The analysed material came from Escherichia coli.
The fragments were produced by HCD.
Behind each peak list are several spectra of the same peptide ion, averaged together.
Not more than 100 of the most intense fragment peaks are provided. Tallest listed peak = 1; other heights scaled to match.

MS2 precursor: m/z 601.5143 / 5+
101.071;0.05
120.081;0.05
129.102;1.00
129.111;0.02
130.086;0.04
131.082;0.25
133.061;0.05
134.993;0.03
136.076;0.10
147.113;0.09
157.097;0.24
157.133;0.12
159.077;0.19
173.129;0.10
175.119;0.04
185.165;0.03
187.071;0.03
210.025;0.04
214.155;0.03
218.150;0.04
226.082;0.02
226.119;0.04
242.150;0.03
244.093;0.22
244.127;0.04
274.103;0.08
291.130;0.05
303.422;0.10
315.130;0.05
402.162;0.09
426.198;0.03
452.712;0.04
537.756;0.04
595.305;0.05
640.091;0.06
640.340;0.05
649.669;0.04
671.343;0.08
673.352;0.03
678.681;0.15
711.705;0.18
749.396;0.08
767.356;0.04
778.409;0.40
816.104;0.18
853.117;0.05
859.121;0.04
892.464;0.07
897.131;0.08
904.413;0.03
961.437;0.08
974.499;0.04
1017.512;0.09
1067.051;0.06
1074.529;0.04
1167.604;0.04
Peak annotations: 147.113 is y1; 218.150 is y2; 767.356 is y7; 904.413 is y8; 452.712 is y8(2+); 961.437 is y9; 1074.529 is y10; 892.464 is y17(2+); 649.669 is y18(3+); 1017.512 is y19(2+); 678.681 is y19(3+); 1067.051 is y20(2+); 711.705 is y20(3+); 749.396 is y21(3+); 778.409 is y22(3+); 816.104 is y23(3+); 897.131 is y25(3+); 157.097 is b2; 244.127 is b3; 671.343 is b7; 130.086 is y1-17; 226.119 is b3-18; 1167.604 is b23-18(2+); 129.102 is a2; 131.082 is internal SA-28; 159.077 is internal SA; 187.071 is internal AD; 214.155 is internal QI-28; 242.150 is internal QI; 244.093 is internal DQ; 274.103 is internal SAD; 315.130 is internal ADQ; 402.162 is internal SADQ; 101.071 is imm Q; 136.076 is imm Y
Assignment: GVSADQISIVSYGKEKPAVLGHDEAAYAK (very strong)
Mods: none | Elemental formula: C133H211N35O44 | Matched intensity: 80% | Cleavages seen: 16 of 28